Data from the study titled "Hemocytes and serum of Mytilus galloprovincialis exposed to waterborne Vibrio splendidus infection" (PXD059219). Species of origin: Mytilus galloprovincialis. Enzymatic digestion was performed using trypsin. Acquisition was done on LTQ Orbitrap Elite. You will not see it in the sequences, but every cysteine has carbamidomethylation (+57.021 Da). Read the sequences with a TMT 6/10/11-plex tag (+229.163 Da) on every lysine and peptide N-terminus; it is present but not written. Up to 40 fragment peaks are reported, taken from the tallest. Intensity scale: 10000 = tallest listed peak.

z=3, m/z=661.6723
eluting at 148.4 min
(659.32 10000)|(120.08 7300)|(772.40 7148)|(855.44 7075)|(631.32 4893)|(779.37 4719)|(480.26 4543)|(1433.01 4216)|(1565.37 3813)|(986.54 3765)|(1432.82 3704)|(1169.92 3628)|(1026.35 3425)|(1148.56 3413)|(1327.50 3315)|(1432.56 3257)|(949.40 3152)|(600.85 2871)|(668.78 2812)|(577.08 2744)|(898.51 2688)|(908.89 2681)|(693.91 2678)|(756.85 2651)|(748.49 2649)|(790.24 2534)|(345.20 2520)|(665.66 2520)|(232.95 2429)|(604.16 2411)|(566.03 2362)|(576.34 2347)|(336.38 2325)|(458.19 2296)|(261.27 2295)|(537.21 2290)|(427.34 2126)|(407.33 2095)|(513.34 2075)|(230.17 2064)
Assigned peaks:
120.08 → imm(F)
230.17 → cleaved tag
345.20 → b1
458.19 → int(PSDSA)
480.26 → y4
631.32 → a4
659.32 → b4
772.40 → b5
779.37 → y7
855.44 → b6-H2O
986.54 → b7
Putative IDs: {"DEGQLTLFAPSDSAFR": "90%"}
Elemental formula: C85[13C]4H136N21[15N]O29
Intensity explained: 41%
Cleavages seen: 6 of 15
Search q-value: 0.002
Species: Mytilus galloprovincialis
Observed mass: 1981.995 Da